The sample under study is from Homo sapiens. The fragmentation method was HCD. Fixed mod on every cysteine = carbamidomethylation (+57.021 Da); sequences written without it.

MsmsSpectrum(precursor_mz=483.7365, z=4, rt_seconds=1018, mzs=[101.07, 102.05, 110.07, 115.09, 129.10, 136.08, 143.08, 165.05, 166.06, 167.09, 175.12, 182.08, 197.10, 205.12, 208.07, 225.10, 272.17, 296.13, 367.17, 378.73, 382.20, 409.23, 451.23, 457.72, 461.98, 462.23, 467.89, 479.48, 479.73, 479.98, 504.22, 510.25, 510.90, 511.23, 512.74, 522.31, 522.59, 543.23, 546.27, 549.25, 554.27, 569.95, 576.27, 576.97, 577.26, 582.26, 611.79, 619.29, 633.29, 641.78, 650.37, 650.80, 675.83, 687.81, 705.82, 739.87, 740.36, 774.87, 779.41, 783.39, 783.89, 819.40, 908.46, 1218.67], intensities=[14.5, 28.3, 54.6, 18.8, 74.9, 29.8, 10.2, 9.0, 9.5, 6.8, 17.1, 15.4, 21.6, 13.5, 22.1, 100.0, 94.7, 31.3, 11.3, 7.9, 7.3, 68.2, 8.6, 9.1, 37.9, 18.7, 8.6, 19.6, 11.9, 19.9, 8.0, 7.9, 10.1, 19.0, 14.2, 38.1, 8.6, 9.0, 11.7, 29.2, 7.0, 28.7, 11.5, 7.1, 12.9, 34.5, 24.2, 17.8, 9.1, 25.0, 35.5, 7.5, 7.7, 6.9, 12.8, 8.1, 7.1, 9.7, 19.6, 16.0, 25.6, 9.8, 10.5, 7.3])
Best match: SHAASGAKADQEEQIHPR
Match probability: 0.99
PTMs: none
Elemental formula: C79H126N28O29
Precursor mass error: -4.0 ppm
Explained intensity: 76%
Cleavages seen: 16 of 17
Protein match: LIM domain and actin-binding protein 1 (LIMA1, Q9UHB6)
Organism: Homo sapiens
Residues whose order the peaks leave open: D10-Q11
Peak assignments:
mz,ion
175.12,y1 +R
272.17,y2 +P
409.23,y3 +H
205.12,y3++
522.31,y4 +I
650.37,y5 +Q
779.41,y6 +E
908.46,y7 +E
576.27,y9++ +DQ
611.79,y10++ +A
675.83,y11++ +K
739.87,y13++ +GA
783.39,y14++ +S
522.59,y14+++
546.27,y15+++ +A
569.95,y16+++ +A
461.98,y17++++ +H
225.10,b2 +SH
296.13,b3 +A
367.17,b4 +A
511.23,b6 +SG
582.26,b7 +A
512.74,b11++
577.26,b12++ +E
641.78,b13++ +E
705.82,b14++ +Q
554.27,b16+++ +IH
510.25,y8-NH3++
774.87,y14-NH3++
382.20,b9-H2O++
504.22,b11-NH3++
197.10,a2
479.48,precursor-NH3++++
115.09,int AA-CO
143.08,int AA
101.07,immonium Q
102.05,immonium E
110.07,immonium H
462.23,y17++++ 13C
479.73,precursor-NH3++++ 13C
479.98,precursor-NH3++++ 13C2
783.89,y14++ 13C